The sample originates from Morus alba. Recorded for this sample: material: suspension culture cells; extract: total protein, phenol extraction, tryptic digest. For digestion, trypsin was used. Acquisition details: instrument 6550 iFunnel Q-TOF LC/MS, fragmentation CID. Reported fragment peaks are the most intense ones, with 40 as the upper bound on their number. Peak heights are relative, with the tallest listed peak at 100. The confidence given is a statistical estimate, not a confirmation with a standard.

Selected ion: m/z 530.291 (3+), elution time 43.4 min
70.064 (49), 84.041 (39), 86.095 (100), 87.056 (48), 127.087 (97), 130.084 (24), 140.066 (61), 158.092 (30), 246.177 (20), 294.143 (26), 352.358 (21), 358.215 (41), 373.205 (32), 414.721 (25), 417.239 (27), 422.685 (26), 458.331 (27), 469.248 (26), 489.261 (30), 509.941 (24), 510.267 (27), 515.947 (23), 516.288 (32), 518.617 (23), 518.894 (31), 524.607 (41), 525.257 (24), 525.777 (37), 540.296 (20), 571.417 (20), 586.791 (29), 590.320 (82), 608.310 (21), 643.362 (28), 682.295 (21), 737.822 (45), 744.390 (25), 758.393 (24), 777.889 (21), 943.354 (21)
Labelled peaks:
y2 +VK	246.177
y4 +DQ	489.261
y5 +T	590.320
y10^2	586.791
b5	643.362
b7^2 +NA	414.721
b10^2 +K(carb)TD	608.310
y1-NH3	130.084
y6-NH3	744.390
p-NH3^3	524.607
imm. P	70.064
imm. L/I	86.095
imm. N	87.056
Likeliest peptide: FRLPENAK(carb)TDQVK (90%)
Mods: carbamylation on K8
Theoretical neutral mass: 1587.8369 Da
Share of listed intensity explained: 38%
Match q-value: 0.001
Measured neutral mass: 1587.851 Da
Residues the ladder does not order: F1-L3, P4-E5, N6-A7, V12-K13